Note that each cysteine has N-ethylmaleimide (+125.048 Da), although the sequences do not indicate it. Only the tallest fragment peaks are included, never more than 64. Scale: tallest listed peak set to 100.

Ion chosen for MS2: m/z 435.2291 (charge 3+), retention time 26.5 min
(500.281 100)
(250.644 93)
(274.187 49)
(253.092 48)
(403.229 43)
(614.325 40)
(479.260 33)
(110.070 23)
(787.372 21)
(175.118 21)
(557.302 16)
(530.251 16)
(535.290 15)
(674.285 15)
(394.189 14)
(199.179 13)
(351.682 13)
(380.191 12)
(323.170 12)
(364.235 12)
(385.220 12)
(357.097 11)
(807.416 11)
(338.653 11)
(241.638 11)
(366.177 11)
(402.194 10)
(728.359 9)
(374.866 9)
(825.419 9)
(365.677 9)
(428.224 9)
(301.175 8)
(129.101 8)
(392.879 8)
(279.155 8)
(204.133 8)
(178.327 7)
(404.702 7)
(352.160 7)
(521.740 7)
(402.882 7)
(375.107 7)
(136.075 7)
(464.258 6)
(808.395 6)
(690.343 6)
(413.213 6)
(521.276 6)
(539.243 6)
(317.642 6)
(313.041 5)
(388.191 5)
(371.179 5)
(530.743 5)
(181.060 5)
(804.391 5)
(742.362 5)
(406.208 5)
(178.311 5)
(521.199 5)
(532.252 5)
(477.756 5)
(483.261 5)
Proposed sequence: LIHDPNGGPEVR
Match confidence: 99%
Molecular formula: C56H90N18O18 | Calculated mass: 1302.6680 Da | Mass error: -2.0 ppm | Intensity explained: 70% | Bonds covered: 9 of 11 | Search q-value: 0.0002
Explained peaks:
- imm H, 110.070
- y1, 175.118
- a2, 199.179
- y4-H2O²⁺, 241.638
- y4²⁺, 250.644
- internal-HD, 253.092
- y2, 274.187
- y5²⁺, 279.155
- b3, 364.235
- b7-NH3²⁺, 365.677
- internal-IHD, 366.177
- y3-H2O, 385.220
- b8-NH3²⁺, 394.189
- y3, 403.229
- y8-NH3²⁺, 404.702
- y8²⁺, 413.213
- b4, 479.260
- y4, 500.281
- y10-H2O²⁺, 530.251
- y10-NH3²⁺, 530.743
- y5, 557.302
- y6, 614.325
- y7, 728.359
- b8-NH3, 787.372
- b8, 804.391
- y8-H2O, 807.416
- y8-NH3, 808.395
- y8, 825.419

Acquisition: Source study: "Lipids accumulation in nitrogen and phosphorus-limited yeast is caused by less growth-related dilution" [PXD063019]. The study's record names Yarrowia lipolytica and Rhodotorula toruloides. The sample: strain: IFO0880; material: cells; method: label-free data-dependent acquisition, Orbitrap Fusion Lumos. Digested with trypsin. Fragmentation was carried out by HCD.